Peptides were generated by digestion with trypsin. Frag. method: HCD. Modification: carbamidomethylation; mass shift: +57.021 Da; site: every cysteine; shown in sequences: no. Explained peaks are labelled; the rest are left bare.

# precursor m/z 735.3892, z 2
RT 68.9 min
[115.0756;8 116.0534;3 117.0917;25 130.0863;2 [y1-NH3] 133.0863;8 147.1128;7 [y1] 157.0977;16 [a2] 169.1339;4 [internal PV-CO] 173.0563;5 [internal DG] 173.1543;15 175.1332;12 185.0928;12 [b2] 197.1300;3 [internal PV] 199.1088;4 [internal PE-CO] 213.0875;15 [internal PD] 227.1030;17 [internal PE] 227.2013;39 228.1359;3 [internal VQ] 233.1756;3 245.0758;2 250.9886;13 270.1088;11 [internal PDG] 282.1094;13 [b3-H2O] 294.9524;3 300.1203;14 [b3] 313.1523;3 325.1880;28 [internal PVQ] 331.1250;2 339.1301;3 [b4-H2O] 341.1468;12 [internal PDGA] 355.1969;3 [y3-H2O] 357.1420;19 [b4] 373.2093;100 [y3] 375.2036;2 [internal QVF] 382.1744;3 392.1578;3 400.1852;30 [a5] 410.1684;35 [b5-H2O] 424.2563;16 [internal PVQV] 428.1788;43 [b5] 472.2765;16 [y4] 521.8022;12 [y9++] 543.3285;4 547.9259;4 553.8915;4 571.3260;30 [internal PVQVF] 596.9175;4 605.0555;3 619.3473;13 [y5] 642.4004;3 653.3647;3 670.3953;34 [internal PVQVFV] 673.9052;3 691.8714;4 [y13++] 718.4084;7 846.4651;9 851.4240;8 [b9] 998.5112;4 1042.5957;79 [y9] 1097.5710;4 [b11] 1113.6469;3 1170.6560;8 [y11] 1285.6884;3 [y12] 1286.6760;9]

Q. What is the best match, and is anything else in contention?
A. SPDGAPVQVFVPEK (0.99)

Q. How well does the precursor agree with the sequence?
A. theoretical_mz=735.3854; error=+5.2 ppm.

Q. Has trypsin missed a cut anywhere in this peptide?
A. None.

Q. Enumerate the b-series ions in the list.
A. b2, b3, b4, b5, b9 and b11.